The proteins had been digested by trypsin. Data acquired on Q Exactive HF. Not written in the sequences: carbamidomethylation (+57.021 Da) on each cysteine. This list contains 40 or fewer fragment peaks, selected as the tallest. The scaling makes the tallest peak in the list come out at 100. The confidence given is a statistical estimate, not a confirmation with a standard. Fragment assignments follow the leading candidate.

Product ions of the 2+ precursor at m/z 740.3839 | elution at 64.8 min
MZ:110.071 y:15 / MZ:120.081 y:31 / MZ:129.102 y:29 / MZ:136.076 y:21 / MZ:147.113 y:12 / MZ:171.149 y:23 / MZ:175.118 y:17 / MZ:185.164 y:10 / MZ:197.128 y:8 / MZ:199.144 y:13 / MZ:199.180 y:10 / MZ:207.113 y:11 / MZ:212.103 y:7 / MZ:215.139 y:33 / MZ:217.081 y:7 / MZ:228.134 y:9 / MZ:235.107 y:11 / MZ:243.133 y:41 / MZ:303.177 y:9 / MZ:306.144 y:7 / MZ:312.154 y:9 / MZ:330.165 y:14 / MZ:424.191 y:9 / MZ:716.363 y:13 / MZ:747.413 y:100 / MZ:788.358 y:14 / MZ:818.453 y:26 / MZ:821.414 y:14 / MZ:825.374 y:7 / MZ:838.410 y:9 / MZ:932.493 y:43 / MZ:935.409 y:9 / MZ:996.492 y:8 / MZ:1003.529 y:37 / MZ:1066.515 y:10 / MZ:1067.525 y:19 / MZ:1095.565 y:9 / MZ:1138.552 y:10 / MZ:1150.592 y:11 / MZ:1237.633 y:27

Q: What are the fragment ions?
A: y1 +R = 175.118 | y2 +Q = 303.177 | y6 = 747.413 | y7 +A = 818.453 | y8 +N = 932.493 | y9 +A = 1003.529 | y10 +F = 1150.592 | y11 +S = 1237.633 | b2 +LE = 243.133 | b3 +S = 330.165 | b3-18 = 312.154 | a2 = 215.139 | internal SF-28 = 207.113 | internal ES = 217.081 | internal VQ = 228.134 | internal SF = 235.107 | internal SFA = 306.144 | immonium F = 120.081

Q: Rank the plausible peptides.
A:
- LESFANAPFTVQR	secure

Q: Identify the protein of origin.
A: Serine/threonine-protein phosphatase 4 regulatory subunit 2 (A0A7M7GIS0), residues 92 to 104.